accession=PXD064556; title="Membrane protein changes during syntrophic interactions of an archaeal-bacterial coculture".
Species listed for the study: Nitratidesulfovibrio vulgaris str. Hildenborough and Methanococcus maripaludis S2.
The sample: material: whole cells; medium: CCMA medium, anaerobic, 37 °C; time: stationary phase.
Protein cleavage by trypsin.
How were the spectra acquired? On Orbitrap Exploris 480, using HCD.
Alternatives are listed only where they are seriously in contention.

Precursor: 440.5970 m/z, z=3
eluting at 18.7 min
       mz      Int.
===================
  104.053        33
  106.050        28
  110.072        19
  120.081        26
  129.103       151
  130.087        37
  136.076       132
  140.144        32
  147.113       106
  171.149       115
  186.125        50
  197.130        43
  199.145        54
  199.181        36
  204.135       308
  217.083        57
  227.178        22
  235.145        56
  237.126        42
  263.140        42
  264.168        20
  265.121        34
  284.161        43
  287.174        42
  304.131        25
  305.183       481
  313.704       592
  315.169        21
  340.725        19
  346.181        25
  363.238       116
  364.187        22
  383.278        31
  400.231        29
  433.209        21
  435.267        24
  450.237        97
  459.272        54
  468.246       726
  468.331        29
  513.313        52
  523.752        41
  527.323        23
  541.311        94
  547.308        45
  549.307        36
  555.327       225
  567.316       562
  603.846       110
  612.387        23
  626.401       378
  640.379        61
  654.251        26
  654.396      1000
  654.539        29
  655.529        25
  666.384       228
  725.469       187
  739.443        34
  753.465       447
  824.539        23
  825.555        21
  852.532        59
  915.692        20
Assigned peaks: y1 = 147.113 | y2 = 204.135 | y3 = 305.183 | y4 = 468.246 | y5 = 567.316 | y5++ = 284.161 | y6 = 666.384 | y10++ = 547.308 | y11++ = 603.846 | b2 = 227.178 | b3 = 383.278 | b5 = 555.327 | b6 = 654.396 | b7 = 753.465 | b8 = 852.532 | y1-H2O = 129.103 | y1-NH3 = 130.087 | y2-H2O = 186.125 | y3-H2O = 287.174 | y4-H2O = 450.237 | y5-H2O = 549.307 | a2 = 199.181 | a6 = 626.401 | a7 = 725.469 | a8 = 824.539 | VV-CO internal = 171.149 | VV internal = 199.145 | VY-CO internal = 235.145 | YT-CO internal = 237.126 | VY internal = 263.140 | YT internal = 265.121 | VYT internal = 364.187 | imm. Y = 136.076
ID: LLRDGVVVYTGK, probability 99%
Modifications: none; Chemical formula: C60H102N16O17; Error: +6.3 ppm; Protein match: Translation initiation factor IF-2 (infB, Q72ER1); Location: 1020-1031; Species: Nitratidesulfovibrio vulgaris; Measured neutral mass: 1318.769 Da